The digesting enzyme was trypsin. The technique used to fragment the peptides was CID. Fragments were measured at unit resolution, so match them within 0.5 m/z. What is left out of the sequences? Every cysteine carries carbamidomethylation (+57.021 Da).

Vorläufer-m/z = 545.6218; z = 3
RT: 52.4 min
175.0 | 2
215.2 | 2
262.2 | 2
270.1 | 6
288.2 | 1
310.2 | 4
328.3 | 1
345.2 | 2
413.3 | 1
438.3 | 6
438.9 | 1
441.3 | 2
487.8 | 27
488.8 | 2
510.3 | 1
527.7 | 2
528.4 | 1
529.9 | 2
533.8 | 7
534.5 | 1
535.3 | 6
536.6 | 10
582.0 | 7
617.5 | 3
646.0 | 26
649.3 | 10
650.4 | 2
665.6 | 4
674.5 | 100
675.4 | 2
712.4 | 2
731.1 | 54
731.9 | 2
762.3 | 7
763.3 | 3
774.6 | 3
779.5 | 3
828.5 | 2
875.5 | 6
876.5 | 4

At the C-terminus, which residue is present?
K (lysine).

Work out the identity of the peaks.
270.1	b3-H2O
345.2	b4
438.3	y7++
487.8	y14+++
582.0	y10++
617.5	y11++
646.0	y12++
674.5	y13++
731.1	y14++
762.3	y6
763.3	y6 M+1
774.6	y15++
875.5	y7
876.5	y7 M+1

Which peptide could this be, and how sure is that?
SSIGGAATDLHDHLIK
Certainty: confident
Next best: none

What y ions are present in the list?
y6, y7, y10, y11, y12, y13, y14 and y15.